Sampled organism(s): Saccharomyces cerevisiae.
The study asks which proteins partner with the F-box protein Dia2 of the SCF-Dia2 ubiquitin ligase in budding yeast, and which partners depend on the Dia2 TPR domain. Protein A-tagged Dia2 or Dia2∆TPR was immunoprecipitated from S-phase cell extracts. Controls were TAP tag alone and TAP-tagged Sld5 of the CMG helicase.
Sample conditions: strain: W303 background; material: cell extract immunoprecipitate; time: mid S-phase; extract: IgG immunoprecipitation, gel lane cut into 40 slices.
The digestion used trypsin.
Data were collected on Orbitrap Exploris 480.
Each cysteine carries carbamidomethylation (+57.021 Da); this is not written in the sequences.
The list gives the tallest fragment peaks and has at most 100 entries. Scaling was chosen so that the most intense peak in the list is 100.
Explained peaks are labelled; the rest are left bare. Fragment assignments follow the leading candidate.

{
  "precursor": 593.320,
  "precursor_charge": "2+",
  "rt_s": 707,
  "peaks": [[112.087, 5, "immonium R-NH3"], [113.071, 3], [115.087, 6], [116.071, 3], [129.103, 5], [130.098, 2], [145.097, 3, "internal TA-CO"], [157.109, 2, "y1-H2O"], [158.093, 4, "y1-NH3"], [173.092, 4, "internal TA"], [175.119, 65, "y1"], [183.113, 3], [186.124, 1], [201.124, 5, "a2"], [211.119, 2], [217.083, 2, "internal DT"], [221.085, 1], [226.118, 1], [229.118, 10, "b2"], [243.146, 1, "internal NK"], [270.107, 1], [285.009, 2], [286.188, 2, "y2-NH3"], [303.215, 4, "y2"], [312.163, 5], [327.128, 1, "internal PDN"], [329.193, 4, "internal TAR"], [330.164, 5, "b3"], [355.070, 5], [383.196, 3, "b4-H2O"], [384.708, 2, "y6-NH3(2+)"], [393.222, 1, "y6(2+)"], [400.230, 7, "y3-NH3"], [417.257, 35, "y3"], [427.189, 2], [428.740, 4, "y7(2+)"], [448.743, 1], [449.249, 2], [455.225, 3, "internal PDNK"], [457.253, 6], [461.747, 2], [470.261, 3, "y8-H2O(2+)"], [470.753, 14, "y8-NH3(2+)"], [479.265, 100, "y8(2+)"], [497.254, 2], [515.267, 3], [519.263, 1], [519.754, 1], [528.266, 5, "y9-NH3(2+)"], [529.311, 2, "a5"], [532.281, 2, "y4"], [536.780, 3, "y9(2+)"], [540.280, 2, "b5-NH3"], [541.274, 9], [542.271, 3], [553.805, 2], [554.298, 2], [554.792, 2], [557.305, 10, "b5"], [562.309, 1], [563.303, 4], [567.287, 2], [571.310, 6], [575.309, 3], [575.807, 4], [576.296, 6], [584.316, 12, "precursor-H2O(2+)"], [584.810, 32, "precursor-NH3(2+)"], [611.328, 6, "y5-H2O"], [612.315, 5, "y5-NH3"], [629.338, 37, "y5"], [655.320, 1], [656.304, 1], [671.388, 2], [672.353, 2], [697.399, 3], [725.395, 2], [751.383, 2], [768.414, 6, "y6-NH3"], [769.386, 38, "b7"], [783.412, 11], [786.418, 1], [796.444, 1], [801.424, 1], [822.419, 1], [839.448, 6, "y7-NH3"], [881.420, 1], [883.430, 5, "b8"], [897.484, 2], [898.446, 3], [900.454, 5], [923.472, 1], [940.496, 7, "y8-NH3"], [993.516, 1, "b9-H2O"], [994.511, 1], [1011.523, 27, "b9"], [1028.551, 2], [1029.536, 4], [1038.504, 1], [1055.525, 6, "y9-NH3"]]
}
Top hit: LDTARPDNKR (0.99)
Chemical formula: C48H84N18O17
Intensity explained: 76%
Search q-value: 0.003
Neutral mass: 1184.625 Da
Termini: one end was not made by the enzyme